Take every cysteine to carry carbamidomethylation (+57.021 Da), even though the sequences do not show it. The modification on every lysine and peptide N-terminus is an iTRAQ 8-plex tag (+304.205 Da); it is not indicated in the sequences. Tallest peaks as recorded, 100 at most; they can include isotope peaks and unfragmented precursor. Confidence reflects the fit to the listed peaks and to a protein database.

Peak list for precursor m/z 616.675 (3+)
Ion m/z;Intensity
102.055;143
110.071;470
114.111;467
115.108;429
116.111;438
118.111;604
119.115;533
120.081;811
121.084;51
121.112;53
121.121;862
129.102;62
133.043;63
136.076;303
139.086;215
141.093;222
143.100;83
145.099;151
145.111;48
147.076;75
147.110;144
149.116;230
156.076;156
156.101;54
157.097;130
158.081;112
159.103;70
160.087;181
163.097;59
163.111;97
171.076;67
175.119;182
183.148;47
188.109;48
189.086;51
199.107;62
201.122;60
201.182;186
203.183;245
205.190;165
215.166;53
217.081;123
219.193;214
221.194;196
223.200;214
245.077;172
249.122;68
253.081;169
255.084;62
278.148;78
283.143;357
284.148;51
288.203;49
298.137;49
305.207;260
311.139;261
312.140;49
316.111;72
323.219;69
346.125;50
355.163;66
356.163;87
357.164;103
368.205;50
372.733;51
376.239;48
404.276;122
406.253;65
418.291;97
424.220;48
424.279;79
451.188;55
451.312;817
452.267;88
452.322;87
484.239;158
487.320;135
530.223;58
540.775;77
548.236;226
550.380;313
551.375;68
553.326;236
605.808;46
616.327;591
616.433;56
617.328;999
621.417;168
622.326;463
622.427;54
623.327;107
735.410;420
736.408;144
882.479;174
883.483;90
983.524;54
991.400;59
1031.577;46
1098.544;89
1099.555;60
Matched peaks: 451.312 = y1 +K, 550.380 = y2 +V, 621.417 = y3 +A, 406.253 = b1 +T, 622.326 = b3 +TD, 735.410 = b4 +L, 882.479 = b5 +F, 983.524 = b6 +T, 1098.544 = b7 +D, 316.111 = int(DEA), 102.055 = imm(E), 305.207 = cleaved tag, 114.111 = reporter, 115.108 = reporter, 116.111 = reporter, 118.111 = reporter, 119.115 = reporter, 121.112 = reporter, 121.121 = reporter, 623.327 = b3 iso1, 736.408 = b4 iso1, 883.483 = b5 iso1, 1099.555 = b7 iso1
Possible identities: {"TTDLFTDEAVK": "secure, 99%"}
PTMs: only the fixed ones
Chemical formula: C68[13C]14H134N18[15N]2O27
Theoretical neutral mass: 1847.0138 Da
Share of listed intensity explained: 38%
Cleavages seen: 9 of 10
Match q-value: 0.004
Protein: Putative arylsulfatase B (C7M84_019351, A0A3R7LZ14)
Peptide ends: one end was not made by the enzyme

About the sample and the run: The sample was obtained from Penaeus vannamei. Sample conditions: material: hepatopancreas; treatment: white spot syndrome virus infection; time: 12 h post infection. Proteolysis: trypsin. The spectra were recorded on Q Exactive HF.